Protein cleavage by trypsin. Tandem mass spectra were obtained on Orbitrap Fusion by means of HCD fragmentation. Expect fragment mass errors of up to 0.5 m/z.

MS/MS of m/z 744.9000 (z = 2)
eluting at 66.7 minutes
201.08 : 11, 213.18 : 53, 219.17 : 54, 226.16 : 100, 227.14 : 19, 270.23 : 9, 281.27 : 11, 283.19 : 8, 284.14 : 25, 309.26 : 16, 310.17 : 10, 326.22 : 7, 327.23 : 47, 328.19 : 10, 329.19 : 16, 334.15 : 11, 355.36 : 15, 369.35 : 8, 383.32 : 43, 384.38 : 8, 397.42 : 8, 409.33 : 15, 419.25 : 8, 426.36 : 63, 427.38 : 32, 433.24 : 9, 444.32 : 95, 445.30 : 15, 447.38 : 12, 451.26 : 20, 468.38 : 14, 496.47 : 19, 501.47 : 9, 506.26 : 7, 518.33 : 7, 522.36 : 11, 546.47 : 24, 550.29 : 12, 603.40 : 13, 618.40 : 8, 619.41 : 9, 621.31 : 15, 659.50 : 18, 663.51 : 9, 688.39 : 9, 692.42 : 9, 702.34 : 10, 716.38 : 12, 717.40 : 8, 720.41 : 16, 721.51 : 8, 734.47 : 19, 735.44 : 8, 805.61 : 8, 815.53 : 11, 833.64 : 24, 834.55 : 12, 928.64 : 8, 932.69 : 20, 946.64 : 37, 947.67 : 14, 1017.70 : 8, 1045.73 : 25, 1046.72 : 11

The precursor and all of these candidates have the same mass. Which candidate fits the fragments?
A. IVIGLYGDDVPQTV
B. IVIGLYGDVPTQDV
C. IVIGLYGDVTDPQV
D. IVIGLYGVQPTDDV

A, peptide IVIGLYGDDVPQTV. Matching the b and y ions to the spectrum gives 10 for A, 6 for B, 6 for C and 8 for D.

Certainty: 99%
Peak assignments: b2+ (213.18), y2+ (219.17), b3+ (326.22), a4+ (355.36), b4+ (383.32), b4+ M+1 (384.38), y4+ (444.32), y4+ M+1 (445.30), a5+ (468.38), b5+ (496.47), b6+ (659.50), b9-H2O+ (928.64), b9+ (946.64), b9+ M+1 (947.67), b10+ (1045.73), b10+ M+1 (1046.72)